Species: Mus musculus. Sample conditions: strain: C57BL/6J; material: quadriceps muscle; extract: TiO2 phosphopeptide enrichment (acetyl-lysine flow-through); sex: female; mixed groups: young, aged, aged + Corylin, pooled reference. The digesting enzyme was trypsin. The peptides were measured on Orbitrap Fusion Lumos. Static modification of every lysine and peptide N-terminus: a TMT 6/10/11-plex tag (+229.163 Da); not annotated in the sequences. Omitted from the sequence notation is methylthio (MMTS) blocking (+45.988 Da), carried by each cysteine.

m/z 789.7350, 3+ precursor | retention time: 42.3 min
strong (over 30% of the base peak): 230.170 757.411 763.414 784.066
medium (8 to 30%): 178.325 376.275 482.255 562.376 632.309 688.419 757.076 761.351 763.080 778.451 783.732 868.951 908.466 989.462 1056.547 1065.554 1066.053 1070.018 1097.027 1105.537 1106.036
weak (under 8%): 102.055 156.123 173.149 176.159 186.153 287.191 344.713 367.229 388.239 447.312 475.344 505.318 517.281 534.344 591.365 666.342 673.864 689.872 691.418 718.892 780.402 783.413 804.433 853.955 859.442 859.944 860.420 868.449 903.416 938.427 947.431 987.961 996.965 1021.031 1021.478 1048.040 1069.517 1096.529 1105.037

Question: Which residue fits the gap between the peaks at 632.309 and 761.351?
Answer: Measured gap 129.042 versus residue mass 129.043: a match to glutamate (E).

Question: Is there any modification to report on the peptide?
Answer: Yes, specifically phosphorylation on Y9.

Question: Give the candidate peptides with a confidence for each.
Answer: GTEDEVEKY[Phospho]SESVK (firm, 99%)

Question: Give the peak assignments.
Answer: 230.170 is cleaved tag, 757.411 is precursor-H3PO4+++ isotope, 784.066 is precursor-NH3+++, 376.275 is y1+, 632.309 is b4+, 757.076 is precursor-H3PO4+++, 783.732 is precursor-H2O+++, 761.351 is b5+, 562.376 is y3+, 778.451 is y5+, 989.462 is b7+, 868.951 is y10++ isotope, 673.864 is b8++, 517.281 is b3+, 860.420 is b6+, 689.872 is y7++, 868.449 is y10++, 475.344 is y2+, 287.191 is b1+, 1021.478 is y6+, 859.944 is y10-NH3++, 903.416 is b11++, 938.427 is b12-NH3++, 388.239 is b2+, 691.418 is y4+, 987.961 is b13-NH3++, 859.442 is y10-H2O++, 102.055 is imm. E

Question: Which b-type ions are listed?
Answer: b1, b2, b3, b4, b5, b6, b7, b8 and b11.

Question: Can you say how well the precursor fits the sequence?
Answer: Error -1.3 ppm vs. calculated m/z 789.7360.